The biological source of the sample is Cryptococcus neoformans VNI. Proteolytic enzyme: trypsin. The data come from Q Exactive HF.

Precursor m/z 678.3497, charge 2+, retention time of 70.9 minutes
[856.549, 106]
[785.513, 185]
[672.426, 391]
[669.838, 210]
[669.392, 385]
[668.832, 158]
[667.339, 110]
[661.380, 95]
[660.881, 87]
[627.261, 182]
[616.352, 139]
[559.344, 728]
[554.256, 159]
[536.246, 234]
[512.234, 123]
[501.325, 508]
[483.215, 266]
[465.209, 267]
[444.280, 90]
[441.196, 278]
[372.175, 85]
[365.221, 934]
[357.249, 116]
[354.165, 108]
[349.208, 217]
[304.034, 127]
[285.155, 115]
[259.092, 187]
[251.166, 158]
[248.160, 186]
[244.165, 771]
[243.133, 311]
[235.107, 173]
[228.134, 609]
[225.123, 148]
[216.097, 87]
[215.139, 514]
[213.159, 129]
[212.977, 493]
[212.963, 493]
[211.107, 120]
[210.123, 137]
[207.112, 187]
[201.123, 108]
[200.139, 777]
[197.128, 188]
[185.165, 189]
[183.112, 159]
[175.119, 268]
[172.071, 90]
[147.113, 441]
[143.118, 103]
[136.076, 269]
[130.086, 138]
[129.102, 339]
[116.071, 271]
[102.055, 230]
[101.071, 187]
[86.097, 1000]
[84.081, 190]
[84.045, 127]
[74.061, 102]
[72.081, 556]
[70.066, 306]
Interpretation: EIEELQQELPK (prob. 90%)
PTMs: none; Chemical formula: C59H98N14O22; Precursor error: -9.7 ppm; Explained intensity: 30%; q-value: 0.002; Protein match: ubiquitinyl hydrolase 1 (CNAG_07333, J9VIB4); Location: 1371-1381; Species: Cryptococcus neoformans
Annotation: 70.07 [Imm-P] | 84.05 [Imm-E-H2O] | 84.08 [Imm-K-NH3] | 86.10 [Imm-L/I] | 101.07 [Imm-Q] | 102.06 [a1] | 129.10 [y1-H2O] | 130.09 [y1-NH3] | 147.11 [y1] | 215.14 [a2] | 225.12 [b2-H2O] | 243.13 [b2] | 244.17 [y2] | 354.17 [b3-H2O] | 357.25 [y3] | 372.18 [b3] | 669.84 [parent-NH3^2]